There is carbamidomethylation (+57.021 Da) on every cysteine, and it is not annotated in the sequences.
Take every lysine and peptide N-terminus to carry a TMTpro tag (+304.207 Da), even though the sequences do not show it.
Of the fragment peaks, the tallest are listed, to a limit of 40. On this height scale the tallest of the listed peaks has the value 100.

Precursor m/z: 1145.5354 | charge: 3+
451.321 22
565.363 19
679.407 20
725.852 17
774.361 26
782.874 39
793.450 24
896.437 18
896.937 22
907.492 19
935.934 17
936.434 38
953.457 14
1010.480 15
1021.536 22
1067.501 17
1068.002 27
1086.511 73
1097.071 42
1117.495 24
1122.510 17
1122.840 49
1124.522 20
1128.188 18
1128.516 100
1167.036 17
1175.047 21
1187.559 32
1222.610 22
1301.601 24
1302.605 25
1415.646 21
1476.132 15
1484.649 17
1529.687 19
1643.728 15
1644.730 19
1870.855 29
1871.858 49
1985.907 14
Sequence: YM[+15.9949]NEDITNNNNNINNNSNNNNNNK (confidence 0.99)
Modifications: oxidation on M2 | Calculated mass: 3433.5798 Da | Matched intensity: 65% | Bond coverage: 15 of 23 | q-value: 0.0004 | Taxon: Plasmodium falciparum | Measured neutral mass: 3433.584 Da
Marked peaks:
ion	m/z
y1	451.321
y2	565.363
y3	679.407
y10^2	725.852
y11-NH3^2	774.361
y11^2	782.874
y4	793.450
y13^2	896.437
y13^2 13C	896.937
y5	907.492
y14^2	953.457
y15^2	1010.480
y6	1021.536
y16^2	1067.501
y16^2 13C	1068.002
b6	1086.511
y17^2	1124.522
y18^2	1175.047
b7	1187.559
y8	1222.610
b8	1301.601
b8 13C	1302.605
b9	1415.646
b10	1529.687
b11	1643.728
b11 13C	1644.730
b13	1870.855
b13 13C	1871.858

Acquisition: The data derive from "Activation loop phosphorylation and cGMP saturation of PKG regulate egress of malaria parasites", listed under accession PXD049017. The sample was obtained from Plasmodium falciparum 3D7. Conditions of this sample: strain: 3D7; material: schizonts; treatment: compound 2 for 2 h then washout for 15 min; extract: phosphopeptides (SMOAC TiO2 and Fe-NTA), high pH reversed-phase fraction; tmt mix: PKG-GFP control, pkg T695A and pkg T695E lines (rapamycin treated), 3 biological x 2 technical replicates; fraction: 4. The protease here was trypsin. Measured on Orbitrap Eclipse (CID).